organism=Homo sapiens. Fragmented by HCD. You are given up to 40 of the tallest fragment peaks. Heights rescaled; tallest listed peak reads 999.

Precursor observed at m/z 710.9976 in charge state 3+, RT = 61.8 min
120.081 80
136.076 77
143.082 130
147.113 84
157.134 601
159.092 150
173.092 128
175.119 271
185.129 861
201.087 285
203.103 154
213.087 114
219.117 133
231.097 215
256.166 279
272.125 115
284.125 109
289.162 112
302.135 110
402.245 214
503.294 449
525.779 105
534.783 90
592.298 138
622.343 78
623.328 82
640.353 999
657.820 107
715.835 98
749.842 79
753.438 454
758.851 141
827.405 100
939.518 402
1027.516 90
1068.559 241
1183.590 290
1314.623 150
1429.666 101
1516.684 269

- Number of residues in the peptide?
  18 residues long.

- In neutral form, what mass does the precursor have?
  The calculation (m/z − 1.00728) × 3 returns 2129.971 Da.

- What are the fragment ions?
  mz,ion
175.119,y(1) +R
289.162,y(2) +N
402.245,y(3) +L
503.294,y(4) +T
640.353,y(5) +H
753.438,y(6) +I
939.518,y(7) +W
1068.559,y(8) +E
534.783,y(8) 2+
1183.590,y(9) +D
592.298,y(9) 2+
1314.623,y(10) +M
657.820,y(10) 2+
1429.666,y(11) +D
1516.684,y(12) +S
758.851,y(12) 2+
185.129,b(2) +LA
256.166,b(3) +A
622.343,y(5)-H2O
623.328,y(5)-NH3
525.779,y(8)-H2O 2+
749.842,y(12)-H2O 2+
157.134,a(2)
143.082,internal-AA
173.092,internal-AE-CO
201.087,internal-AE
203.103,internal-ET-CO
213.087,internal-ET-H2O
231.097,internal-ET
272.125,internal-AAE
284.125,internal-AET-H2O
302.135,internal-AET
159.092,Imm-W

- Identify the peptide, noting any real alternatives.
  LAAETESDMDEWIHTLNR
Confidence: 99%

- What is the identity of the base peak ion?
  The peak at m/z 640.353 is assigned to y(5), which represents the last 5 residues (HTLNR), charge 1+.

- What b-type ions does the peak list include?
  b2 and b3.